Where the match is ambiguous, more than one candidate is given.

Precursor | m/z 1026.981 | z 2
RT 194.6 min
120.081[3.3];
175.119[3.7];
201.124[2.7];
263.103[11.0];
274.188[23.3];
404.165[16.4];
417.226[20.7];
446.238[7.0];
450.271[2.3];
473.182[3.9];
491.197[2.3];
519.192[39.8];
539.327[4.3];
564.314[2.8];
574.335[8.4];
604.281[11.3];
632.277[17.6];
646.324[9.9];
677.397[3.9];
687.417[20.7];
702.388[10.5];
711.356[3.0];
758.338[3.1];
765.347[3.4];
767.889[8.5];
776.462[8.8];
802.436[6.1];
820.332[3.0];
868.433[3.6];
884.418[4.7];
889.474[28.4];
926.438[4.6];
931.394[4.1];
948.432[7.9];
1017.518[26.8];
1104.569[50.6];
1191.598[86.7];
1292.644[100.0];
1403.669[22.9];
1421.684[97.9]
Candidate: C(pyrocam)LFDIETSSQSDLKGDVR
Est. probability: 70%
Other possibilities: none
Fragment annotation:
| m/z | ion |
|---|---|
| 1292.644 | y12 |
| 1421.684 | y13 |
| 1191.598 | y11 |
| 1104.569 | y10 |
| 519.192 | b4 |
| 889.474 | y8 |
| 274.188 | y2 |
| 1403.669 | y13-H2O |
| 687.417 | y6 |
| 632.277 | b5 |
| 404.165 | b3 |
| 604.281 | a5 |
| 263.103 | int. FD |
| 767.889 | y14++ |
| 574.335 | y5 |
| 446.238 | y4 |
| 802.436 | y7 |
| 931.394 | b8-H2O |
| 175.119 | y1 |
| 120.081 | immonium F |
| 711.356 | y13++ |
| 491.197 | a4 |

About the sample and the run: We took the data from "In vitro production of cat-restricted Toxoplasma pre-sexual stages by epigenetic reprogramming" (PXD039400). Species listed for the study: Homo sapiens and Toxoplasma gondii RH. Experimental condition: strain: RH AP2XII-1 mAID / AP2XI-2 mAID; material: infected human foreskin fibroblast cells; genotype: AP2XII-1 and AP2XI-2 conditional double knockdown (auxin-inducible degron); treatment: indole-3-acetic acid (AP2 depletion); time: 48 h; medium: DMEM with 10% fetal bovine serum. The peptides come from proteins digested with trypsin. Mass spectrometer: Q Exactive HF.